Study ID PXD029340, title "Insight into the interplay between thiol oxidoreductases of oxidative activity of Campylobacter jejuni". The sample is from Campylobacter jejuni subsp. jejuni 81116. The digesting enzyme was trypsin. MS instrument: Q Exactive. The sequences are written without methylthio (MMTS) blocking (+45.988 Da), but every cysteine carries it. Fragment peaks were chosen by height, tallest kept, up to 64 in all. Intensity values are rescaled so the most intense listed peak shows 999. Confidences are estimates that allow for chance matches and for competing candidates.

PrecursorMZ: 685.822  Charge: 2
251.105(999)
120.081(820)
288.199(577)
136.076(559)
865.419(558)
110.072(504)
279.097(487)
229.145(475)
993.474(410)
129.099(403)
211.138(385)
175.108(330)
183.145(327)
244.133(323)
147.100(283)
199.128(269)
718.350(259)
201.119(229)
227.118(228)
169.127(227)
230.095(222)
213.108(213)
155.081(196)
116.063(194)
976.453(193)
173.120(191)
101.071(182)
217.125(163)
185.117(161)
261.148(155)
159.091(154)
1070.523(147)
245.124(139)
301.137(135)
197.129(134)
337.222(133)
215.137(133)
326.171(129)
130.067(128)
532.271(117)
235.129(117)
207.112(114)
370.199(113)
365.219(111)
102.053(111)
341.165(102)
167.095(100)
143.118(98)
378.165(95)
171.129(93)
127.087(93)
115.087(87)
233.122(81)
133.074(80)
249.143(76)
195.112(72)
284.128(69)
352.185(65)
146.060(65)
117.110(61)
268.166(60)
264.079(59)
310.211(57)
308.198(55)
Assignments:
101.071: imm. Q
102.053: imm. E
120.081: imm. F
136.076: imm. Y
159.091: imm. W
251.105: a2
279.097: b2
288.199: y2
378.165: b3
532.271: y4
718.350: y5
865.419: y6
976.453: y7-NH3
993.474: y7
Best candidate: DYVQFWEDLR [near certain]
Chemical formula: C64H87N15O19 | Explained intensity: 40% | Bond coverage: 6 of 9